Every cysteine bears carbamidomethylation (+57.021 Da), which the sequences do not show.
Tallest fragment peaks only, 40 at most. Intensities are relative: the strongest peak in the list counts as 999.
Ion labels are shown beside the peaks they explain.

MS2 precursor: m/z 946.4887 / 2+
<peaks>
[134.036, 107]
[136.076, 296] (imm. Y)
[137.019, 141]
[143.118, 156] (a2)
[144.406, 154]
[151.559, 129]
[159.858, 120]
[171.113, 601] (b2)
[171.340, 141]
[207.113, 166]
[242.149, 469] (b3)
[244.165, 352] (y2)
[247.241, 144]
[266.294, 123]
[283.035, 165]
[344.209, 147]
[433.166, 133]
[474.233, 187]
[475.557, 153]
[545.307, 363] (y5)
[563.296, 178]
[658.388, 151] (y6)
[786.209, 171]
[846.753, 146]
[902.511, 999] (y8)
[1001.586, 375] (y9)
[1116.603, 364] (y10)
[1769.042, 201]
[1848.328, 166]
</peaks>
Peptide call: AVAYNEQDVPFLGPFPK
Probability: 90%
Explained intensity: 59%
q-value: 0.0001
From protein: Sialic acid acetylesterase (SIAE, A0A671VDY6)
Location: 390-406
Observed mass: 1890.963 Da
Order not shown by the fragments: A1-V2, Y4-Q7, P10-F11, G13-F15, P16-K17

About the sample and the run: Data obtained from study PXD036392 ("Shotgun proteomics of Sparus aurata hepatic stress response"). Source organism: Sparus aurata. Experimental condition: material: liver; trial: net handling; time: 45 days. Proteins were subjected to digestion with trypsin. The mass spectrometer was Q Exactive.